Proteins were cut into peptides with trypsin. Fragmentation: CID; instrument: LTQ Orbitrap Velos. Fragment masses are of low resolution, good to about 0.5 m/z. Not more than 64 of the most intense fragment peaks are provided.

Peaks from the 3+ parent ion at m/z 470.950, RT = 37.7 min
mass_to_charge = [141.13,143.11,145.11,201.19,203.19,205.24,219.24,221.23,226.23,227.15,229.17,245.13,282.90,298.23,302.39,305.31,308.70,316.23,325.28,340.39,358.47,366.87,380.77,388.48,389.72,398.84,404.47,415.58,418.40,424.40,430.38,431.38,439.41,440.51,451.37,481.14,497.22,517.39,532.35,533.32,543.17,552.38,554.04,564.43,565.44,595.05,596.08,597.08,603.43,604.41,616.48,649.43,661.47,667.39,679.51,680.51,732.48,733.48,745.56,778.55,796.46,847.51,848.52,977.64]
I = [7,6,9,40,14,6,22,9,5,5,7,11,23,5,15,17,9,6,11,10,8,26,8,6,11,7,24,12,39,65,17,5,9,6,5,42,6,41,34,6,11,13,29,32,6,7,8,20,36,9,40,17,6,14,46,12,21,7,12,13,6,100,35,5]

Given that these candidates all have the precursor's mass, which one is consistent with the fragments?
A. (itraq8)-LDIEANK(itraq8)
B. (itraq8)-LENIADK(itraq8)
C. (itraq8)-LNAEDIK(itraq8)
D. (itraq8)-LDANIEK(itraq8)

Candidate C. Matched b and y fragment ions: 8 for A, 5 for B, 14 for C and 8 for D.

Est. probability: 99%
Annotation:
y1 451.37
y1(2+) 226.23
y2 564.43
y2(2+) 282.90
y3 679.51
y3(2+) 340.39
y6(2+) 497.22
b1 418.40
b2 532.35
b3 603.43
b3(2+) 302.39
b4 732.48
b4(2+) 366.87
b5 847.51
b5(2+) 424.40
b6(2+) 481.14
y3-H2O 661.47
b2 13C 533.32
y2 13C 565.44
b3 13C 604.41
y3 13C 680.51
b4 13C 733.48
b5 13C 848.52